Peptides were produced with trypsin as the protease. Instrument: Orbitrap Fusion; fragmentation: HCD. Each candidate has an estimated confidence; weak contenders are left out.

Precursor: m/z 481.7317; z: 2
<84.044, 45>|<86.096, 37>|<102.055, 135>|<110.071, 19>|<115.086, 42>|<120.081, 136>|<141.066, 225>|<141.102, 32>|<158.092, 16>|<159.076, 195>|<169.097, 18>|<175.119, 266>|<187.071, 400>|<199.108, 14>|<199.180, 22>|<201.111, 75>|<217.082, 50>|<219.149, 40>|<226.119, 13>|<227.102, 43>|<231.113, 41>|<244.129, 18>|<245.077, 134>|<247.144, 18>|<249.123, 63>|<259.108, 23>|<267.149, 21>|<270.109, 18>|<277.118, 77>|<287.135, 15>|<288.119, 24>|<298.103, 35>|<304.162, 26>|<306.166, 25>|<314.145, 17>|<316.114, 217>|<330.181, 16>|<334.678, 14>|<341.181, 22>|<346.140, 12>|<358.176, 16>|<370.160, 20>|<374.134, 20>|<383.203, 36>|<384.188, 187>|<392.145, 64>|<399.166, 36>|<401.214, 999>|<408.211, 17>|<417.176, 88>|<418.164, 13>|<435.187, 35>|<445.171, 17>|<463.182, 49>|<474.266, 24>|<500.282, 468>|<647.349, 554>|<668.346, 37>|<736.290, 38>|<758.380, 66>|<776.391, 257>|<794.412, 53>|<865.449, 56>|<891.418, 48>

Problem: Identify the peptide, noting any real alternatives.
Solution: ADEFVPER, 99%

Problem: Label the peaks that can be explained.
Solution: 84.044: imm. E-H2O, 102.055: imm. E, 120.081: imm. F, 158.092: y1-NH3, 159.076: a2, 175.119: y1, 187.071: b2, 199.108: int(PE-CO), 217.082: int(DE-CO), 219.149: int(FV-CO), 227.102: int(PE), 245.077: int(DE), 247.144: int(FV), 249.123: int(EF-CO), 259.108: int(EF-H2O), 277.118: int(EF), 287.135: y2-NH3, 288.119: a3, 298.103: b3-H2O, 304.162: y2, 316.114: b3, 374.134: int(DEF-H2O), 383.203: y3-H2O, 384.188: y3-NH3, 392.145: int(DEF), 401.214: y3, 435.187: a4, 445.171: b4-H2O, 463.182: b4, 500.282: y4, 647.349: y5, 758.380: y6-H2O, 776.391: y6, 891.418: y7

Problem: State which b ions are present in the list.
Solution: b2, b3 and b4.